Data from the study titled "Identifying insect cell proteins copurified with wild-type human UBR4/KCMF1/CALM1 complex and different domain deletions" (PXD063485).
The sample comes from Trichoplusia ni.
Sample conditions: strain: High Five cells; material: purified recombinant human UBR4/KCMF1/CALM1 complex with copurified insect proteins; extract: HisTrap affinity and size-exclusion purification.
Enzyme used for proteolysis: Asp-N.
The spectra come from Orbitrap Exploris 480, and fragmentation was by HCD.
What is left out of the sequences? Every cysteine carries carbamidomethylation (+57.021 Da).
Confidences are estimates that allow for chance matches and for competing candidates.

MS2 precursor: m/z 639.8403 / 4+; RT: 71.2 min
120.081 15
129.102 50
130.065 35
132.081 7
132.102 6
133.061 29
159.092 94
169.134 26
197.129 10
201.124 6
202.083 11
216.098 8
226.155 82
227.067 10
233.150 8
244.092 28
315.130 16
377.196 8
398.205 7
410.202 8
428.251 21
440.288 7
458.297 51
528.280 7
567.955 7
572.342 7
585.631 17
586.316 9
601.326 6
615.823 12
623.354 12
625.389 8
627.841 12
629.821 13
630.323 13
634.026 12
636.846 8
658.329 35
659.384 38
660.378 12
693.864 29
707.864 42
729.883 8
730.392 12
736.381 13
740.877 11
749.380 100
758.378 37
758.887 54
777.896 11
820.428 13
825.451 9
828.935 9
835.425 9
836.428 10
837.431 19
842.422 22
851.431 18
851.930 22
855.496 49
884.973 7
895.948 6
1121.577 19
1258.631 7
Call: DQAVETRHALHGVTWPVSNPKTL
Probability correct: 0.99
Molecular formula: C113H178N34O34
Monoisotopic mass: 2555.3245 Da
Matched intensity: 59%
Protein match: Venom dipeptidyl peptidase 4 (LOC113501552, A0A7E5WD01)
Residues: 662-684
Organism: Trichoplusia ni
Measured neutral mass: 2555.332 Da
Ions assigned:
749.380: b14-H2O²⁺
159.092: Imm-W
226.155: internal PK
458.297: y4
855.496: y8
707.864: b13²⁺
658.329: b12²⁺
244.092: b2
169.134: internal PV-CO
851.930: b15²⁺+i
842.422: b15-H2O²⁺
428.251: y8²⁺
1121.577: b10
851.431: b15²⁺
315.130: b3
630.323: b11²⁺+i
629.821: b11²⁺
623.354: internal PVSNPK
202.083: internal SN
197.129: internal PV
227.067: b2-NH3
586.316: y16³⁺
233.150: y2
216.098: a2
398.205: internal PVSN
1258.631: b11
567.955: b15³⁺
572.342: y5
440.288: y4-H2O
201.124: internal VT
132.102: y1